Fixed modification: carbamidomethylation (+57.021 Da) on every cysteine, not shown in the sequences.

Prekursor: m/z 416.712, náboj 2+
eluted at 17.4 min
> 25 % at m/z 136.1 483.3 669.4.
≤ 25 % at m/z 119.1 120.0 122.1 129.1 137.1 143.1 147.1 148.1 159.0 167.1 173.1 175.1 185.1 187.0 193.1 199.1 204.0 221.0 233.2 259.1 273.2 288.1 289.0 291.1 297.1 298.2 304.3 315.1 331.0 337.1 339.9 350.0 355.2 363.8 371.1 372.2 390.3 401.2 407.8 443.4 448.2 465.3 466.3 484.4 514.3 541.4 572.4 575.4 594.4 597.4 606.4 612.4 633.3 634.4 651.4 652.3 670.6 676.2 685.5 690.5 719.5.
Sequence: YGEQGLR[+10.0083] (99%)
Modifications: a heavy SILAC label on R7
Elemental formula: C29[13C]6H55N7[15N]4O12
Intensity explained: 41%
Bond coverage: 5 of 6
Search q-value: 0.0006
Source protein: DnaJ homolog subfamily A member 2 (DNAJA2, O60884)
Organism: Homo sapiens
Precursor neutral mass: 831.409 Da
Residues whose order the peaks leave open: G5-L6
Marked peaks: 185.1 = y(1), 355.2 = y(3), 483.3 = y(4), 612.4 = y(5), 669.4 = y(6), 221.0 = b(2), 167.1 = y(1)-H2O, 466.3 = y(4)-NH3, 594.4 = y(5)-H2O, 651.4 = y(6)-H2O, 193.1 = a(2), 484.4 = y(4) M+1, 670.6 = y(6) M+1

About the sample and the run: The sample is from Homo sapiens. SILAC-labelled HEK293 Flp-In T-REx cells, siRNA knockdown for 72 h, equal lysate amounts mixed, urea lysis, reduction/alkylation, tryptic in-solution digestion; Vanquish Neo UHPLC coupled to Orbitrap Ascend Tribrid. Experimental condition: strain: HEK293 Flp-In T-REx; material: whole cell lysate; medium: SILAC DMEM high glucose with 10% dialyzed FBS; time: 72 h after siRNA transfection; silac mix: TRABD siRNA versus non-targeting siRNA. Cleaved with trypsin. The measurements used Orbitrap Ascend as the mass spectrometer and HCD for fragmentation. Expect fragment mass errors of up to 0.5 m/z.